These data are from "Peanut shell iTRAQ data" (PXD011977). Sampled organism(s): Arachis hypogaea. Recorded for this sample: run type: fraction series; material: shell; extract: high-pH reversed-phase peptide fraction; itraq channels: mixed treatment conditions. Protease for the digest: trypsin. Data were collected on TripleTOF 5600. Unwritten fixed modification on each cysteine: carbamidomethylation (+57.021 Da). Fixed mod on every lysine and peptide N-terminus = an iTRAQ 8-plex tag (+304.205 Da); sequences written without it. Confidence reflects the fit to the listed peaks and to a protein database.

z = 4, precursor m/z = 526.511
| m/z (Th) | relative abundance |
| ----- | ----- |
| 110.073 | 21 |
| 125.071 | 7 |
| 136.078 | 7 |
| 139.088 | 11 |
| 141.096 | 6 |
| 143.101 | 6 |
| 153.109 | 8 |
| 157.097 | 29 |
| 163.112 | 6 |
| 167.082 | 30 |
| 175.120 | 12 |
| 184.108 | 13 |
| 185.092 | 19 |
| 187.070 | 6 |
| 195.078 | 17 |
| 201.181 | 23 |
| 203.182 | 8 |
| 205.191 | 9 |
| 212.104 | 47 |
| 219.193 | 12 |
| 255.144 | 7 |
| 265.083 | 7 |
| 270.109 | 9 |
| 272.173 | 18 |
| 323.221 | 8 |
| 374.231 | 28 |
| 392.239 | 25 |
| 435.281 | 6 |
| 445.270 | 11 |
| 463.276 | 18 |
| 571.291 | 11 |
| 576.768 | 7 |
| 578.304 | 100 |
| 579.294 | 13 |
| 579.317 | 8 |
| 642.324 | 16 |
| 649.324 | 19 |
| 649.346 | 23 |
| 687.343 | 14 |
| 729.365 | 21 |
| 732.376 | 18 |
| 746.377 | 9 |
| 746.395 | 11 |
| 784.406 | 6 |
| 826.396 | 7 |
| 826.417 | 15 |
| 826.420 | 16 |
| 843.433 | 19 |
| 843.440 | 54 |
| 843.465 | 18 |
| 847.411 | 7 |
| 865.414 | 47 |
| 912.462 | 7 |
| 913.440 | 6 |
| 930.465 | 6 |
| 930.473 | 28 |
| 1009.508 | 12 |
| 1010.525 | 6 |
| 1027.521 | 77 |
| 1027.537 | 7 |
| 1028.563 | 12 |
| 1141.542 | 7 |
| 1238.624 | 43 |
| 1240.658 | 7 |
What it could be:
* SADATDPNPSPSGSSRPR (confidence 99%)
Modifications: only the fixed ones
Chemical formula: C78[13C]7H139N28[15N]O33
Explained intensity: 66%
Bonds covered: 12 of 17
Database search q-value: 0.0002
Peak identities:
175.120 → y1
272.173 → y2
746.395 → y7
843.440 → y8
930.473 → y9
1027.521 → y10
571.291 → y11(2+)
1238.624 → y12
392.239 → b1
463.276 → b2
578.304 → b3
649.346 → b4
865.414 → b6
255.144 → y2-NH3
642.324 → y6-NH3
729.365 → y7-NH3
826.417 → y8-NH3
912.462 → y9-H2O
913.440 → y9-NH3
1009.508 → y10-H2O
445.270 → b2-H2O
732.376 → b5-H2O
847.411 → b6-H2O
435.281 → a2
157.097 → PS-CO internal
167.082 → PS-H2O internal
184.108 → PN-CO internal
185.092 → PS internal
187.070 → AD internal
212.104 → PN internal